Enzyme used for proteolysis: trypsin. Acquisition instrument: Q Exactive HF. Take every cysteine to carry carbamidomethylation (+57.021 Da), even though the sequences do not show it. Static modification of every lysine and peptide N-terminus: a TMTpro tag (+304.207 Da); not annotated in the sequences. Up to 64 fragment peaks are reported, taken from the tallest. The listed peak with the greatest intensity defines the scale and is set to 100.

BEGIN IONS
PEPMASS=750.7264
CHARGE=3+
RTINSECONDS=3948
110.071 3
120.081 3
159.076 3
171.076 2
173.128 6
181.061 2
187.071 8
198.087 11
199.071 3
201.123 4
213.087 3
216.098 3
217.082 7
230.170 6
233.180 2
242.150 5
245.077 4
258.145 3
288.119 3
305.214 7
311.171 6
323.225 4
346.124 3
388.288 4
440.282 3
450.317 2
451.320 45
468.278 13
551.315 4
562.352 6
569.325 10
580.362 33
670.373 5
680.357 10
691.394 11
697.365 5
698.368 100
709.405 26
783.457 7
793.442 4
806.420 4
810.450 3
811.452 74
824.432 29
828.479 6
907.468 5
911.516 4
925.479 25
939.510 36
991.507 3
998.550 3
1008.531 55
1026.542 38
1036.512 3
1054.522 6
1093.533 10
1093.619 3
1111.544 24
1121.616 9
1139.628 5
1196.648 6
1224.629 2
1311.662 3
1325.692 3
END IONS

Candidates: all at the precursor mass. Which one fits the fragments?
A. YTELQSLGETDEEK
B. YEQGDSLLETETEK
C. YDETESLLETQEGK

A = YTELQSLGETDEEK. Count of matched b and y ions: 18 for A, 5 for B and 2 for C.

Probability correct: 99%
Assigned peaks: y1 at 451.32 | y2 at 580.36 | y3 at 709.41 | y4 at 824.43 | y5 at 925.48 | y6 at 1054.52 | y7 at 1111.54 | y8 at 1224.63 | y9 at 1311.66 | b1 at 468.28 | b2 at 569.33 | b3 at 698.37 | b4 at 811.45 | b5 at 939.51 | b6 at 1026.54 | b7 at 1139.63 | b8 at 1196.65 | b9 at 1325.69 | y2-H2O at 562.35 | y3-H2O at 691.39 | y4-H2O at 806.42 | y5-H2O at 907.47 | y6-H2O at 1036.51 | y7-H2O at 1093.53 | b2-H2O at 551.32 | b3-H2O at 680.36 | b4-H2O at 793.44 | b6-H2O at 1008.53 | b7-H2O at 1121.62 | a1 at 440.28 | a3 at 670.37 | a4 at 783.46 | a5 at 911.52 | a6 at 998.55 | int(GE-CO) at 159.08 | int(SL-CO) at 173.13 | int(GE) at 187.07 | int(QS-H2O) at 198.09 | int(TD-H2O) at 199.07 | int(SL) at 201.12 | int(QS) at 216.10 | int(TD) at 217.08 | int(LQ) at 242.15 | int(DE) at 245.08 | int(SLG) at 258.15 | int(GET) at 288.12 | int(ETD) at 346.12 | whole tag at 305.21